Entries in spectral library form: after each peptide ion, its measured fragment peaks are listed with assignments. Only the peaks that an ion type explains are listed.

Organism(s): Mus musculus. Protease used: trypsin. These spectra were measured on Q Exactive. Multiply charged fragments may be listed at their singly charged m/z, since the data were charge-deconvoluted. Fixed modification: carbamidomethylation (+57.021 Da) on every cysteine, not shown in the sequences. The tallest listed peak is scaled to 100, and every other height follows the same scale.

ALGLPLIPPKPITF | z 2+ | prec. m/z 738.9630
120.081 6 <F immonium> / 143.118 5 <internal-LG-CO> / 157.134 10 <a2> / 166.086 3 <y1> / 171.113 2 <internal-LG> /
183.149 15 <internal-LP-CO> / 185.129 19 <b2> / 199.181 2 <internal-LI-CO> / 211.144 36 <internal-LP> / 226.155 7 <internal-PK> /
227.176 4 <internal-LI> / 242.150 47 <b3> / 267.134 5 <y2> / 268.165 2 <internal-GLP> / 312.192 3 <internal-PIT> /
323.208 27 <internal-PPK> / 324.230 10 <internal-LPL> / 327.239 16 <a4> / 355.234 5 <b4> / 381.251 3 <internal-LGLP> /
421.280 2 <internal-PLIP> / 424.293 3 <a5> / 436.295 2 <internal-IPPK> / 452.287 5 <b5> / 477.272 7 <y4> /
533.345 6 <internal-PPKPI> / 537.376 4 <a6> / 565.371 8 <b6> / 605.371 3 <y5> / 634.393 5 <internal-PPKPIT> /
646.427 2 <internal-PLIPPK> / 702.420 5 <y6> / 799.471 100 <y7> / 912.556 6 <y8> / 1122.693 21 <y10>
Est. probability: 0.99

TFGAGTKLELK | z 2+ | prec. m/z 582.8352
120.081 19 <F immonium> / 129.066 2 <internal-GA> / 129.102 23 <y1-H2O> / 130.086 10 <y1-NH3> / 147.113 17 <y1> /
159.076 2 <internal-GT> / 177.102 5 <internal-FG-CO> / 205.097 4 <internal-FG> / 221.129 100 <a2> / 242.187 2 <y2-H2O> /
249.123 16 <b2> / 260.197 14 <y2> / 287.135 2 <internal-GAGT> / 288.136 3 <b3-H2O> / 306.145 13 <b3> /
371.231 2 <y3-H2O> / 389.237 2 <y3> / 430.268 2 <y8(2+)> / 502.324 5 <y4> / 630.415 3 <y5> /
788.485 13 <y7> / 859.523 5 <y8> / 898.535 3 <y9-H2O> / 905.471 3 <b9> / 916.546 54 <y9> /
1063.614 10 <y10> / 1164.661 17 <p>
Est. probability: 0.90
Lower-ranked matches: TFGAGTKLEIK 0.10